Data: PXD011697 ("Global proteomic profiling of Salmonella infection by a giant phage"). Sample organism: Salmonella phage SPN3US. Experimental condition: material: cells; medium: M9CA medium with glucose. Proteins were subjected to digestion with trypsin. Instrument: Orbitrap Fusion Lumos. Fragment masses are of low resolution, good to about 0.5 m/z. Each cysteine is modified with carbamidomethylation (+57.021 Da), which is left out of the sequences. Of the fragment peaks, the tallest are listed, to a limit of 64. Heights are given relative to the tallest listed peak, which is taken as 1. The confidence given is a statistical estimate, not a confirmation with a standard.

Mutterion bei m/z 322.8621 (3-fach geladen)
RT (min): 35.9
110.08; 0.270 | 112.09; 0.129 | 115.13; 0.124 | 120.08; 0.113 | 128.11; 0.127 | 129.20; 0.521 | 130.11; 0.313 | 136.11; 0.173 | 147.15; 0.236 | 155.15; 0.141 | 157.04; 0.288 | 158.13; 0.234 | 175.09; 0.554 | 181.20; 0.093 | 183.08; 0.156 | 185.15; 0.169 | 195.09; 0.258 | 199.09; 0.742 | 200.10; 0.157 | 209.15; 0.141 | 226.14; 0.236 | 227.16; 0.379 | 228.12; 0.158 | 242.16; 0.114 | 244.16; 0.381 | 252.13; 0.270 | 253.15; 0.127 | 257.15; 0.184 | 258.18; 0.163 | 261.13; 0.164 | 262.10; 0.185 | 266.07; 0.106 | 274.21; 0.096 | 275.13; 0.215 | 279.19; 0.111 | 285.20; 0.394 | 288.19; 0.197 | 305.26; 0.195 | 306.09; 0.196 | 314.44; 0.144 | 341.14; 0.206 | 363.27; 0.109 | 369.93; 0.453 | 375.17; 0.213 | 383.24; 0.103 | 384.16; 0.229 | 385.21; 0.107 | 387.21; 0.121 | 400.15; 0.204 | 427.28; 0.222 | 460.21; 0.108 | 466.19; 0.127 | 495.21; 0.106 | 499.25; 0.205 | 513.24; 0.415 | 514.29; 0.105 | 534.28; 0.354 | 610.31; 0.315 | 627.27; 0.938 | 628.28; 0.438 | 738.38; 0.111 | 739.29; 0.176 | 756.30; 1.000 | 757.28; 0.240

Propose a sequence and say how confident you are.
LPENLRPK (firm)

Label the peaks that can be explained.
y6 756.30
y5 627.27
y5+i 628.28
y4 513.24
y7^3 285.20
y2 244.16
y6+i 757.28
y1 147.15
y7^2 427.28
y3 400.15
y4^2 257.15
a2 183.08
y4+i 514.29

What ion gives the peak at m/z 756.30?
The ion y6 accounts for m/z 756.30: the last 6 residues (ENLRPK), charge 1+.

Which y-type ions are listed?
y1, y2, y3, y4, y5, y6 and y7.

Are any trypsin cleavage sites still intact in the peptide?
The peptide contains none.

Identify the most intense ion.
m/z: 756.30 | Ion: y6 | Description: the last 6 residues (ENLRPK), charge 1+